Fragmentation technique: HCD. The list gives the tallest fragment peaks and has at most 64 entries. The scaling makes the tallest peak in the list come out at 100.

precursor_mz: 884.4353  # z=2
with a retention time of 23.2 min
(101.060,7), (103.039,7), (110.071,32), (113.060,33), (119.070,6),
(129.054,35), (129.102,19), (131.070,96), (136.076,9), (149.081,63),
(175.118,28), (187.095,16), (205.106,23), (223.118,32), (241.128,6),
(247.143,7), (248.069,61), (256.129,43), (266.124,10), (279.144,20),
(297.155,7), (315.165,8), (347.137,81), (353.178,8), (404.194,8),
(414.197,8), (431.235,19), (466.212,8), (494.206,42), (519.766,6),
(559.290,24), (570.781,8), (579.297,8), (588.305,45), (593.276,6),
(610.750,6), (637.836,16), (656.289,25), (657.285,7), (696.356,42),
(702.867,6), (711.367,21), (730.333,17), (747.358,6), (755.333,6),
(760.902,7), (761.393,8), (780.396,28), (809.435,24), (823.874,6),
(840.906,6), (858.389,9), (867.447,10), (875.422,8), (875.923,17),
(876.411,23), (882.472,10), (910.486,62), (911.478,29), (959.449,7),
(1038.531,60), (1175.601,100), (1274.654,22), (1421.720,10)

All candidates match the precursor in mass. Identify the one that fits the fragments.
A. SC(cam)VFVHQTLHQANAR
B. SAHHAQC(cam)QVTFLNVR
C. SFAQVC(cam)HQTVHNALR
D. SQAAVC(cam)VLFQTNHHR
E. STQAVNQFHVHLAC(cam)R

A: SC(cam)VFVHQTLHQANAR. Ion matches (b and y): 23 for A, 2 for B, 2 for C, 2 for D and 3 for E.

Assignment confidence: 0.99
Peak annotations:
175.118 y1
431.235 y4
559.290 y5
696.356 y6
809.435 y7
910.486 y8
1038.531 y9
519.766 y9++
1175.601 y10
588.305 y10++
1274.654 y11
637.836 y11++
1421.720 y12
711.367 y12++
760.902 y13++
840.906 y14++
248.069 b2
347.137 b3
494.206 b4
593.276 b5
730.333 b6
858.389 b7
959.449 b8
579.297 y10-H2O++
702.867 y12-NH3++
466.212 a4
875.422 parent-H2O++
875.923 parent-NH3++
247.143 internal-VF
266.124 internal-HQ
110.071 imm. H